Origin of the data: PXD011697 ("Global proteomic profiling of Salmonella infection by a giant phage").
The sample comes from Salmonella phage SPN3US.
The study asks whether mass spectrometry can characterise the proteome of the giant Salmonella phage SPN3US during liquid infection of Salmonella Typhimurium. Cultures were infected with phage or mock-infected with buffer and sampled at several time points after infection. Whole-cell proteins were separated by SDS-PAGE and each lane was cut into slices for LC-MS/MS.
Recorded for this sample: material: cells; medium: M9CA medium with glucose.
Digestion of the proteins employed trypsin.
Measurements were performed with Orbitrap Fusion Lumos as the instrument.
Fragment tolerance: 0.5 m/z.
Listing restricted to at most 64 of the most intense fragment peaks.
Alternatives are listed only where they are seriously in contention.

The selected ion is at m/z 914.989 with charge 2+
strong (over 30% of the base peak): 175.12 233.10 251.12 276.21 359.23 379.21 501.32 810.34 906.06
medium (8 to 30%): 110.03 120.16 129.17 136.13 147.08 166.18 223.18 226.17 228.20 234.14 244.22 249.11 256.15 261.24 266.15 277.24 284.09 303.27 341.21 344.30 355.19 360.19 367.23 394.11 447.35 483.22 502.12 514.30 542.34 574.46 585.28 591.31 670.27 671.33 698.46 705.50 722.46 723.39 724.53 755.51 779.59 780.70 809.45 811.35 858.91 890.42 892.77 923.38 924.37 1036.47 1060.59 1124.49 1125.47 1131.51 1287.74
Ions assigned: 147.08 [y1+ +K] | 303.27 [y3+ +GV] | 501.32 [y5+ +PT] | 705.50 [y7+ +GF] | 890.42 [y10+ +GGA] | 1060.59 [y12+ +GL] | 1131.51 [y13+ +A] | 1287.74 [y15+ +GV] | 251.12 [b2+ +IH] | 379.21 [b3+ +Q] | 542.34 [b4+ +Y] | 698.46 [b6+ +GV] | 1124.49 [b12+] | 129.17 [y1-H2O+] | 228.20 [y2-H2O+] | 233.10 [b2-H2O+] | 809.45 [b8-NH3+] | 1036.47 [b11-NH3+] | 223.18 [a2+] | 514.30 [a4+] | 670.27 [a6+] | 906.06 [precursor-H2O++] | 110.03 [H immonium] | 120.16 [F immonium] | 136.13 [Y immonium] | 502.12 [y5+ isotope]
Rank 1: IHQYGVAGLGGAGFPTGVK
Assignment confidence: very strong
Monoisotopic mass: 1827.9632 Da | Cleavages seen: 10 of 18 | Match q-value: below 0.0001 | Neutral mass: 1827.963 Da | Residues whose order the peaks leave open: I1-H2, G5-V6, G8-L9, G10-A12, G13-F14, P15-T16, G17-V18